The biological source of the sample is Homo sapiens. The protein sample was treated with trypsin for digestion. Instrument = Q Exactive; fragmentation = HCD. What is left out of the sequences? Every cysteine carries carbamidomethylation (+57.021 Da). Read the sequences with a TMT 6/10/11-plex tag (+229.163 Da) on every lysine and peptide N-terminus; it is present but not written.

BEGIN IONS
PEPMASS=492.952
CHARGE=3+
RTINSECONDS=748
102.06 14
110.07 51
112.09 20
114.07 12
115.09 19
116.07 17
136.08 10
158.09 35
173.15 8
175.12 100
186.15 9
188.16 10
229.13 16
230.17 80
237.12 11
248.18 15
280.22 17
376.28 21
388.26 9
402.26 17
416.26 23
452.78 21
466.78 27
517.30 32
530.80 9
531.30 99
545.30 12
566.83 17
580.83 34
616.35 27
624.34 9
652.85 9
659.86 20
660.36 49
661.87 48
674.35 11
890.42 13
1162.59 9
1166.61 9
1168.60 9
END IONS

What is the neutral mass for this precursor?
The expression (m/z − 1.00728) × 3 evaluates to 1475.834 Da.

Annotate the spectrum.
y1 = 175.12; b5++ = 531.30; whole tag = 230.17; y1-NH3 = 158.09; b6++ = 580.83; b4++ = 466.78; b7++ = 616.35; y4 = 416.26; imm. R-NH3 = 112.09; b3++ = 402.26; y2-NH3 = 229.13; imm. E = 102.06; y8 = 890.42; y5 = 545.30; y6 = 674.35

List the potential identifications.
KSEEEVAAR (0.99)